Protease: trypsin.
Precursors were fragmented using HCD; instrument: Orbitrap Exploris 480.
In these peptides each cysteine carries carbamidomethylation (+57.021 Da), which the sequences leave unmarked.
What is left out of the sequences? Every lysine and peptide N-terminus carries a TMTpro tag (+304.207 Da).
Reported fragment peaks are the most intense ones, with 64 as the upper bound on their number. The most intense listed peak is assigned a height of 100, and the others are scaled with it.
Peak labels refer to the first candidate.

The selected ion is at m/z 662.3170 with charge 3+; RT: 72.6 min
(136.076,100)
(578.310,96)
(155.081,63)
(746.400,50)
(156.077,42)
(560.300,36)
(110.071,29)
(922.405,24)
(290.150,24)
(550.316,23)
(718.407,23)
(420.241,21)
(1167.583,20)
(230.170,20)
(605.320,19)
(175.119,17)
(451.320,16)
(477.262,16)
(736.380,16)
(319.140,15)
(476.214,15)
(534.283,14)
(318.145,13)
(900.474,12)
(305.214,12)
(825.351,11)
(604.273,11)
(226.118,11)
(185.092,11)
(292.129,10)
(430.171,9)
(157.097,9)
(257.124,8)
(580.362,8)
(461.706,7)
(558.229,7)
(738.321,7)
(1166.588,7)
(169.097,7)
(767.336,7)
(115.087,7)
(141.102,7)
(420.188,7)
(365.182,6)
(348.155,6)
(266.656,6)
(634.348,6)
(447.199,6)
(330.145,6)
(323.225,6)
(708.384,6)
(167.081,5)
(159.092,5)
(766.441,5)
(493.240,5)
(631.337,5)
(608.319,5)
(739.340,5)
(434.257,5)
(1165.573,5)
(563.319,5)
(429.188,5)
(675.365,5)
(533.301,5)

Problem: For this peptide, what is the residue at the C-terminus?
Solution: Histidine, H.

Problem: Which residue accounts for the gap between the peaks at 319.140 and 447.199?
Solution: The spacing comes out at 128.059. That corresponds to glutamine (Q), residue mass 128.059.

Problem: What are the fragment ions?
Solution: 156.077: y1; 319.140: y2; 447.199: y3; 738.321: y5; 825.351: y6; 922.405: y7; 461.706: y7++; 420.241: b1; 477.262: b2; 578.310: b3; 675.365: b4; 746.400: b5; 900.474: b7; 429.188: y3-H2O; 430.171: y3-NH3; 558.229: y4-NH3; 560.300: b3-H2O; 550.316: a3; 718.407: a5; 141.102: internal-PA-CO; 155.081: internal-PG; 157.097: internal-PS-CO; 167.081: internal-PS-H2O; 169.097: internal-PA; 185.092: internal-PS; 226.118: internal-APG; 257.124: internal-QQ; 292.129: internal-YQ; 318.145: internal-PGY; 330.145: internal-YPS-H2O; 348.155: internal-YPS; 420.188: internal-YQQ; 476.214: internal-PSYQ; 604.273: internal-PSYQQ; 767.336: internal-PSYQQY; 110.071: immonium H; 136.076: immonium Y; 305.214: whole tag

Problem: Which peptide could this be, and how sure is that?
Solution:
1. DGTPAPGYPSYQQYH	0.99